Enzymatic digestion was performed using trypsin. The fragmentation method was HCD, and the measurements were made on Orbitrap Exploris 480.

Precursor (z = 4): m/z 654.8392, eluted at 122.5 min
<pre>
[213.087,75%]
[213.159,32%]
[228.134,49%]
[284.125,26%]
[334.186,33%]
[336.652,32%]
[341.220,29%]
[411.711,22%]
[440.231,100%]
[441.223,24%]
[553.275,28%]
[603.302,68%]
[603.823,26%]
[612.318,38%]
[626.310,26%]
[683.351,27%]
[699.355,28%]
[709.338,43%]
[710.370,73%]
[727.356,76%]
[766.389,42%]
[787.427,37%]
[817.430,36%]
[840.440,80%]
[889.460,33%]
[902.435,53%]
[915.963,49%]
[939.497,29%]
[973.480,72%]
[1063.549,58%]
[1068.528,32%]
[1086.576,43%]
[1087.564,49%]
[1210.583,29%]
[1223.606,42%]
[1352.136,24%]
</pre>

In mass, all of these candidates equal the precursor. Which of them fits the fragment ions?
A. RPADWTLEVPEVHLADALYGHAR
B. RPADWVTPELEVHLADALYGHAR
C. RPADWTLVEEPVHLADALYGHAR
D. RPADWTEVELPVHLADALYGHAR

RPADWTLVEEPVHLADALYGHAR, listed as C.

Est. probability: 0.99
Peaks accounted for: internal-LV 213.159, internal-PAD 284.125, internal-PVH 334.186, b7-H2O^2 411.711, b4 440.231, y5 603.302, y11^2 612.318, b5 626.310, y6-NH3 699.355, b6-H2O 709.338, y13^2 710.370, b6 727.356, y14-NH3^2 766.389, y7 787.427, b7 840.440, y8 902.435, b8 939.497, y9 973.480, b9 1068.528, y10 1086.576, y11 1223.606